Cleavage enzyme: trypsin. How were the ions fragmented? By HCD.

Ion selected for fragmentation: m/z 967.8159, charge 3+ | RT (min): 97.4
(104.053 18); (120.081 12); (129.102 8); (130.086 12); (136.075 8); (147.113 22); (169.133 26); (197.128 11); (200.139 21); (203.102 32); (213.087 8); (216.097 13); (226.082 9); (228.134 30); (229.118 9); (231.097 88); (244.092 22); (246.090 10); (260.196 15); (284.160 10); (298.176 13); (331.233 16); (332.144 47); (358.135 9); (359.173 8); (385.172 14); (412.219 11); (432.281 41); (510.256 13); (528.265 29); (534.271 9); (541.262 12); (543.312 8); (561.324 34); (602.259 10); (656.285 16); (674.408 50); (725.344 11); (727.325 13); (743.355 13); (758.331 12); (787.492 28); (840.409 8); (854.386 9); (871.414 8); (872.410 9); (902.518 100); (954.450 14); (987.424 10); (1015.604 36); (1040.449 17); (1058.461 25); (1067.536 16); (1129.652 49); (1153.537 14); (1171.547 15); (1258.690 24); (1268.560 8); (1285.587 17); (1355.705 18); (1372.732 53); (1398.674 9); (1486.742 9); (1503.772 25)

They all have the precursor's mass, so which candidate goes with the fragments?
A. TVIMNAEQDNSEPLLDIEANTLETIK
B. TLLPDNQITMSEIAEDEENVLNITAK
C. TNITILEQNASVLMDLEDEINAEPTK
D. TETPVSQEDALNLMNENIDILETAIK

(D)
Series b and y, matched ions: 2 for A, 2 for B, 3 for C and 22 for D.

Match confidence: 0.99
Annotation: y1 = 147.113, y2 = 260.196, y3 = 331.233, y4 = 432.281, y5 = 561.324, y6 = 674.408, y7 = 787.492, y8 = 902.518, y9 = 1015.604, y10 = 1129.652, y11 = 1258.690, y12 = 1372.732, y13 = 1503.772, b2 = 231.097, b3 = 332.144, b5 = 528.265, b7 = 743.355, b9 = 987.424, b10 = 1058.461, b11 = 1171.547, b12 = 1285.587, b13 = 1398.674, y1-18 = 129.102, y1-17 = 130.086, y5-18 = 543.312, y12-17 = 1355.705, y13-17 = 1486.742, b2-18 = 213.087, b5-18 = 510.256, b7-18 = 725.344, b8-18 = 854.386, b10-18 = 1040.449, b11-18 = 1153.537, b12-17 = 1268.560, a2 = 203.102, int PV-28 = 169.133, int PV = 197.128, int LN-28 = 200.139, int SQ = 216.097, int NE-18 = 226.082, int LN = 228.134, int ID = 229.118, int NE = 244.092, int MN = 246.090, int PVS = 284.160, int TPV = 298.176, int NEN = 358.135, int NLM = 359.173, int PVSQ = 412.219, int PVSQE = 541.262, int PVSQED = 656.285, Imm-M = 104.053